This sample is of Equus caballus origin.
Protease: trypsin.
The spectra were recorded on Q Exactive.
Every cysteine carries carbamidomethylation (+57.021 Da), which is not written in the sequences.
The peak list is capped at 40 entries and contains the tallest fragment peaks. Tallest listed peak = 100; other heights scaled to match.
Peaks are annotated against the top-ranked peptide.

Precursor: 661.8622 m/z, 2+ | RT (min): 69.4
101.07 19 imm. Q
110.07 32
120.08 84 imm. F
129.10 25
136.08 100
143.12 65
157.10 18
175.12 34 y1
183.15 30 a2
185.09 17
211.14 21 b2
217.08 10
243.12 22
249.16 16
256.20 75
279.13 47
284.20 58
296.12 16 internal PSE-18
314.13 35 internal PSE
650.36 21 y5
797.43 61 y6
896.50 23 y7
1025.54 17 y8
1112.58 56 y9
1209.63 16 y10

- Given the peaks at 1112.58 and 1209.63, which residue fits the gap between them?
  Here the gap is 97.05, a match for proline (P) with its residue mass of 97.05.

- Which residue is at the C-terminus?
  R = arginine.

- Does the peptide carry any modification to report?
  No modification to report.

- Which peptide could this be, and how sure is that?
  LPSEVFSQLFR
Reliability: high

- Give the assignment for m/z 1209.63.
  m/z 1209.63 = y10; the last 10 residues (PSEVFSQLFR), charge 1+.

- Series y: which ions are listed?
  y1, y5, y6, y7, y8, y9 and y10.

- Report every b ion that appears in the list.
  b2.